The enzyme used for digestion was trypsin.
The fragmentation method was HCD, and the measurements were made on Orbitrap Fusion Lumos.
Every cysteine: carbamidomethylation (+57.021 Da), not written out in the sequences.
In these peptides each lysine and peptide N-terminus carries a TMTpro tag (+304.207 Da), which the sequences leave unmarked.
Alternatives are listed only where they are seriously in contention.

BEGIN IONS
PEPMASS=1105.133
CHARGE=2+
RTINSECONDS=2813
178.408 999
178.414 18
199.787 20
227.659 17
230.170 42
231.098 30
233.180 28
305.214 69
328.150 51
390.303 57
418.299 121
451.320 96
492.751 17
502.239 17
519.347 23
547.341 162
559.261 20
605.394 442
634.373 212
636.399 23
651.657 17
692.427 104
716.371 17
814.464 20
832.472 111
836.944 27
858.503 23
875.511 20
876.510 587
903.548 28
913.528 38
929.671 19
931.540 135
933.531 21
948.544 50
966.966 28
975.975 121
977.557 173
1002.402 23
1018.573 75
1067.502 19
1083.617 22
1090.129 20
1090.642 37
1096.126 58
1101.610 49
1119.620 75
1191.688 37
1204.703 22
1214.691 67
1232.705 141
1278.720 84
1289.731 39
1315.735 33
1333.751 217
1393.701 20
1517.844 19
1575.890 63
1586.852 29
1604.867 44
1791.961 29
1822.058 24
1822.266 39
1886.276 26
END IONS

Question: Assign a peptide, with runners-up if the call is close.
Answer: LESPTVSTLTPSSPGK (confidence 0.99)

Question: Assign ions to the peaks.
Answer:
  451.320 y1+
  605.394 y3+
  692.427 y4+
  876.510 y6+
  977.557 y7+
  1090.642 y8+
  1191.688 y9+
  1278.720 y10+
  1575.890 y13+
  1791.961 y15+
  418.299 b1+
  547.341 b2+
  634.373 b3+
  832.472 b5+
  931.540 b6+
  1018.573 b7+
  1119.620 b8+
  1232.705 b9+
  1333.751 b10+
  1517.844 b12+
  1604.867 b13+
  858.503 y6-H2O+
  814.464 b5-H2O+
  913.528 b6-H2O+
  1101.610 b8-H2O+
  1214.691 b9-H2O+
  1315.735 b10-H2O+
  1586.852 b13-H2O+
  390.303 a1+
  519.347 a2+
  903.548 a6+
  1204.703 a9+
  1096.126 parent-H2O++
  305.214 tag ion